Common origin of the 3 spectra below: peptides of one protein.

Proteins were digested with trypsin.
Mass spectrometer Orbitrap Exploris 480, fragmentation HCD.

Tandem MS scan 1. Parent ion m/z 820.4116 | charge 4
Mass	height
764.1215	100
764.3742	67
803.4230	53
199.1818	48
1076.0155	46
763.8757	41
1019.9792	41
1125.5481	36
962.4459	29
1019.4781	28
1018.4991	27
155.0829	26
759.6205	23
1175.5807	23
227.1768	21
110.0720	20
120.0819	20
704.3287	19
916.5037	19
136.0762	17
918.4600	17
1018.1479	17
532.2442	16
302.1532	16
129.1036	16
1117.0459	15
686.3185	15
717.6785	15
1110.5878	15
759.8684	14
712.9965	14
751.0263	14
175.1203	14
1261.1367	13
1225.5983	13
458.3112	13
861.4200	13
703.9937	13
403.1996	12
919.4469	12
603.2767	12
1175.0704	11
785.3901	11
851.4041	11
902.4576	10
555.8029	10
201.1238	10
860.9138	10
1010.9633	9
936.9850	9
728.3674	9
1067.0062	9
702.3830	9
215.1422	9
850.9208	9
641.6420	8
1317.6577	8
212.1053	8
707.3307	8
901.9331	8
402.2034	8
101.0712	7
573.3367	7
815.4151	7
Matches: {"LLPGFTEATVVLDSDEHTQDGHITEDLAVR": "almost certain"}
Assigned peaks: 101.0712 = immonium Q, 110.0720 = immonium H, 120.0819 = immonium F, 155.0829 = int. PG, 175.1203 = y1, 199.1818 = a2, 201.1238 = int. TV, 215.1422 = int. IT, 227.1768 = b2, 302.1532 = int. PGF, 403.1996 = int. PGFT, 458.3112 = y4, 532.2442 = int. PGFTE, 555.8029 = y10 2+, 573.3367 = y5, 603.2767 = int. PGFTEA, 641.6420 = y17 3+, 702.3830 = y6, 717.6785 = y19 3+, 763.8757 = y28 4+, 764.1215 = y28 4+ isotope, 764.3742 = y28 4+ 2nd isotope, 803.4230 = y7, 860.9138 = y15 2+, 861.4200 = y15 2+ isotope, 916.5037 = y8, 1010.9633 = y18-NH3 2+, 1018.1479 = y28 3+, 1018.4991 = b19-H2O 2+, 1019.4781 = y18 2+, 1019.9792 = y18 2+ isotope, 1067.0062 = y19-H2O 2+, 1076.0155 = y19 2+, 1110.5878 = y10, 1117.0459 = y20-NH3 2+, 1125.5481 = y20 2+, 1175.0704 = y21 2+, 1175.5807 = y21 2+ isotope, 1225.5983 = y11, 1261.1367 = y23 2+

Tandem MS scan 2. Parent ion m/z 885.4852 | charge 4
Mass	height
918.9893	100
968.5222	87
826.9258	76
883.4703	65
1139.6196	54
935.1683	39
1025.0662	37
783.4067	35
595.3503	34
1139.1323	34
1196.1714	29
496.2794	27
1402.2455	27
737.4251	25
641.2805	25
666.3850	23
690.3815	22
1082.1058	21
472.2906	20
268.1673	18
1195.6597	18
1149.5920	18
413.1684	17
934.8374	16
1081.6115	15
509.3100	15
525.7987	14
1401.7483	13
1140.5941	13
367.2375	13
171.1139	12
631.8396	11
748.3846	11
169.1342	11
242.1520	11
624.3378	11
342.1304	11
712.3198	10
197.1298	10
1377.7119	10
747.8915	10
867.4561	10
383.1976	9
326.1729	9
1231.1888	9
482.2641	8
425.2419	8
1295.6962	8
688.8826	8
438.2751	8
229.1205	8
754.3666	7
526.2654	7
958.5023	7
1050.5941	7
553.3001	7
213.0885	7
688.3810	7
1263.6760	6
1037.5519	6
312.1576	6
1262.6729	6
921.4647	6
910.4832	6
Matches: {"IDPVAVAAPDEAIDLLVALSADTLDIHRGDLSPR": "almost certain"}
Assigned peaks: 169.1342 = int. PV-CO, 171.1139 = int. VA, 197.1298 = int. PV, 213.0885 = int. DP, 229.1205 = b2, 242.1520 = int. AVA, 268.1673 = int. PVA, 312.1576 = int. DPV, 326.1729 = b3, 342.1304 = int. PDE, 367.2375 = int. PVAV, 383.1976 = int. DPVA, 413.1684 = int. APDE, 425.2419 = b4, 438.2751 = int. PVAVA, 472.2906 = y4, 496.2794 = b5, 509.3100 = int. PVAVAA, 525.7987 = y9 2+, 595.3503 = b6, 641.2805 = int. PDEAID, 666.3850 = b7, 690.3815 = y12 2+, 737.4251 = b8, 747.8915 = y13 2+, 783.4067 = y14 2+, 826.9258 = y15 2+, 883.4703 = y16 2+, 910.4832 = y17-NH3 2+, 918.9893 = y17 2+, 934.8374 = y26 3+, 935.1683 = y26 3+ isotope, 958.5023 = y27 3+, 968.5222 = y18 2+, 1025.0662 = y19 2+, 1050.5941 = y9, 1081.6115 = y20 2+, 1082.1058 = y20 2+ isotope, 1139.1323 = y21 2+, 1149.5920 = b12, 1195.6597 = y22 2+, 1196.1714 = y22 2+ isotope, 1231.1888 = y23 2+, 1262.6729 = b13, 1263.6760 = b13 isotope, 1295.6962 = y24 2+, 1377.7119 = b14, 1401.7483 = y26 2+, 1402.2455 = y26 2+ isotope

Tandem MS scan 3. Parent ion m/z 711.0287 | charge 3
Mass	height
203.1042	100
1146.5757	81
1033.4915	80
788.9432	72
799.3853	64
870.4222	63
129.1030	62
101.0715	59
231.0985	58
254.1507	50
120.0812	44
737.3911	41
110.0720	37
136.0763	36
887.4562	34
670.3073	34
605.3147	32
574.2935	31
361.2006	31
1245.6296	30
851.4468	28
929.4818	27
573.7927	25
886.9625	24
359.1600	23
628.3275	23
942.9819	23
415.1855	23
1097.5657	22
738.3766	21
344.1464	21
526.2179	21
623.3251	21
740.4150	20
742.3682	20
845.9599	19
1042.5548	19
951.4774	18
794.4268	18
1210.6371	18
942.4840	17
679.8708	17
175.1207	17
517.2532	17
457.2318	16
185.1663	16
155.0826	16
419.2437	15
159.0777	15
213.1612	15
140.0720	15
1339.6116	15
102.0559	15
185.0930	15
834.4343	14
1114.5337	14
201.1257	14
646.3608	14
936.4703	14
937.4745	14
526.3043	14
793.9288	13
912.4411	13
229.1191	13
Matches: {"TEQADLDLVLYAGHGEFPR": "almost certain"}
Assigned peaks: 101.0715 = immonium Q, 102.0559 = immonium E, 110.0720 = immonium H, 120.0812 = immonium F, 136.0763 = immonium Y, 175.1207 = y1, 185.1663 = int. LV-CO, 201.1257 = int. DL-CO, 203.1042 = a2, 213.1612 = int. LV, 229.1191 = int. DL, 231.0985 = b2, 344.1464 = int. DLD, 359.1600 = b3, 415.1855 = int. ADLD, 419.2437 = y3, 457.2318 = int. DLDL, 517.2532 = y9 2+, 573.7927 = y10 2+, 574.2935 = y10 2+ isotope, 605.3147 = y5, 623.3251 = y11 2+, 679.8708 = y12 2+, 737.3911 = y13 2+, 742.3682 = y6, 793.9288 = y14 2+, 794.4268 = y14 2+ isotope, 799.3853 = y7, 851.4468 = y15 2+, 870.4222 = y8, 886.9625 = y16 2+, 887.4562 = y16 2+ isotope, 942.4840 = y17-NH3 2+, 942.9819 = y17-NH3 2+ isotope, 1033.4915 = y9, 1146.5757 = y10, 1245.6296 = y11

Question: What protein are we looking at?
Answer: 2-oxoacid:acceptor oxidoreductase subunit alpha (C3Y92_08000, A0A4P6HKM0, Solidesulfovibrio carbinolicus).

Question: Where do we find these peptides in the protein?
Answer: IDPVAVAAPDEAIDLLVALSADTLDIHRGDLSPR (57-90), TEQADLDLVLYAGHGEFPR (303-321), LLPGFTEATVVLDSDEHTQDGHITEDLAVR (403-432).

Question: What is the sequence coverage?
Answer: Coverage: 83 of 564 residues, 15%.